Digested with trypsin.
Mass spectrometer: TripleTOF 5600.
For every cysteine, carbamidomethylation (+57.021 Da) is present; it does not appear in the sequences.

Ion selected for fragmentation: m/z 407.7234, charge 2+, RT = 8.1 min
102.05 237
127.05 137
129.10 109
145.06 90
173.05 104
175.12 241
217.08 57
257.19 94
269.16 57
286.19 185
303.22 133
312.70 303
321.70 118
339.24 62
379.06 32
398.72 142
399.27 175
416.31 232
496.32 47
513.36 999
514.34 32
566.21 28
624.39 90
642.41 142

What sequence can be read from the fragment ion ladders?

Precursor at m/z 407.7234 and 2+, hence neutral mass 813.432 Da.

From the C-terminus, the y series, with water plus one proton (19.018) as its origin:
y1 175.12: +156.10 = R
y2 303.22: +128.10 = K
y3 416.31: +113.09 = L/I
y4 513.36: +97.05 = P
y5 642.41: +129.05 = E
MH+ exceeds the last y ion by 172.03, corresponding to a gap that may be D + G (this step gives no order)

From these steps alone: {172.03}EPLKR. L stands for leucine or isoleucine, which have the same mass.

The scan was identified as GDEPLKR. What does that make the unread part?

172.03 Da is GD, whose residues add up to 172.048.
Calculated mass 813.434 Da; observed 813.432 Da.

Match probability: 0.99
Fragment annotation: 145.06 is a2; 173.05 is b2; 175.12 is y1; 257.19 is y4(2+); 286.19 is y2-NH3; 303.22 is y2; 312.70 is y5-H2O(2+); 321.70 is y5(2+); 398.72 is prec-H2O(2+); 399.27 is y3-NH3; 416.31 is y3; 496.32 is y4-NH3; 513.36 is y4; 624.39 is y5-H2O; 642.41 is y5